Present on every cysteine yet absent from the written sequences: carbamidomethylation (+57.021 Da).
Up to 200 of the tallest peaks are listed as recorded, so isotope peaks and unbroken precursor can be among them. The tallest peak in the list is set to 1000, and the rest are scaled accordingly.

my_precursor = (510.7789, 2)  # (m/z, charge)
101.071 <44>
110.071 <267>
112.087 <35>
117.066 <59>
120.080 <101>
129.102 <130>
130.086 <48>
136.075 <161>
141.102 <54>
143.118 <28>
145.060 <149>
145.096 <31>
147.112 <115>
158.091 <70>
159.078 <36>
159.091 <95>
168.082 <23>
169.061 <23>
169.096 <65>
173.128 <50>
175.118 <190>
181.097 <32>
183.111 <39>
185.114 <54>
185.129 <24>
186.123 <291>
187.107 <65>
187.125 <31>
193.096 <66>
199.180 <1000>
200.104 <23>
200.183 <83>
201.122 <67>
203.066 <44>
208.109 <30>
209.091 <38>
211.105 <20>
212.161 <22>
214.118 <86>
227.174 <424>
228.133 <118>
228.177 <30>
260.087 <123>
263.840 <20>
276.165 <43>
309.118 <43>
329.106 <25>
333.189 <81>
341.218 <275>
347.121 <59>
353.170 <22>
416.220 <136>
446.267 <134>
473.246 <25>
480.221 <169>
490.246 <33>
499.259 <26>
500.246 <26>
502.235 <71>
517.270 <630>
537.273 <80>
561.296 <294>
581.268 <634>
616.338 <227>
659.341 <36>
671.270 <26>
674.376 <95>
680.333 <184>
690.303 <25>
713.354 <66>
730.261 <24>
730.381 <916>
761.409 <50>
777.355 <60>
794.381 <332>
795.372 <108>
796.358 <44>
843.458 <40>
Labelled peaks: 199.18 is a2+ | 730.38 is y7-CH4SO+ | 581.27 is y5+ | 517.27 is y5-CH4SO+ | 227.17 is b2+ | 794.38 is y7+ | 341.22 is b3+ | 616.34 is y6-CH4SO+ | 175.12 is y1+ | 680.33 is y6+ | 480.22 is y4+ | 416.22 is y4-CH4SO+ | 200.18 is a2+ M+1 | 158.09 is y1-NH3+ | 777.36 is y7-NH3+ | 276.17 is y2+ | 843.46 is y8-CH4SO+ | 112.09 is imm R-NH3 | 228.18 is b2+ M+1
Match: LLNVTGM[Oxidation]TR - 0.99
Mods: oxidation on M7
Theoretical neutral mass: 1019.5434 Da
Precursor error: -0.1 ppm
Bonds covered: 6 of 8
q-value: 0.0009
Residues the ladder does not order: G6-M7

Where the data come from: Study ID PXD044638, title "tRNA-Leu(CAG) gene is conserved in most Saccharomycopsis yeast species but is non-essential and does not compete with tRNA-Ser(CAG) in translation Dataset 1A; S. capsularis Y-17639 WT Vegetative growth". Sample species: Saccharomycopsis capsularis. Proteolytic enzyme: trypsin. Spectra were acquired on Q Exactive. The peak lists were processed by MaxQuant, which moves fragments of known charge to their 1+ m/z.